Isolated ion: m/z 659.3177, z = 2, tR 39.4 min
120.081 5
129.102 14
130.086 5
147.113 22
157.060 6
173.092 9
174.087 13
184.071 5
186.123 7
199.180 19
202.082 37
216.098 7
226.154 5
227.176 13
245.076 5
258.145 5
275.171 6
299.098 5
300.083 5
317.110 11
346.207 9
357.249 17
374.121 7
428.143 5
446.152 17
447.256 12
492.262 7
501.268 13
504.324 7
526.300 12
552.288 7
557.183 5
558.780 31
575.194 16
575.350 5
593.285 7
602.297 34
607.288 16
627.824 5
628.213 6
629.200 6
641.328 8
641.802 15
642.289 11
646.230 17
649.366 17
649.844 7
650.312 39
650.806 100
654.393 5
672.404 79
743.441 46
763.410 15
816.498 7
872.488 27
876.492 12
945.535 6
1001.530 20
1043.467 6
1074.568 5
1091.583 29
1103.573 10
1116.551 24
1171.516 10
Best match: NSDEEAPKTAQK [99%]
Modifications: none; Formula: C53H88N16O23; Cleavages seen: 11 of 11
Assignments:
ion	m/z
y1-H2O	129.102
y1-NH3	130.086
y1	147.113
internal-TA	173.092
a2	174.087
b2-H2O	184.071
b2	202.082
internal-PK	226.154
internal-DE	245.076
y2-NH3	258.145
y2	275.171
b3-H2O	299.098
b3-NH3	300.083
b3	317.110
y3	346.207
internal-DEE	374.121
b4-H2O	428.143
b4	446.152
y4	447.256
y9-H2O 2+	492.262
y9 2+	501.268
internal-PKTAQ	526.300
b5-H2O	557.183
y10 2+	558.780
b5	575.194
y5	575.350
y11-H2O 2+	593.285
y11 2+	602.297
b6-NH3	629.200
b6	646.230
precursor-H2O 2+	650.312
precursor-NH3 2+	650.806
y6-H2O	654.393
y6	672.404
y7	743.441
y8	872.488
y9	1001.530
b10	1043.467
y10	1116.551
b11	1171.516

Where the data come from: Recorded for this sample: run type: standard. These are HCD spectra. The peptides are synthetic standards.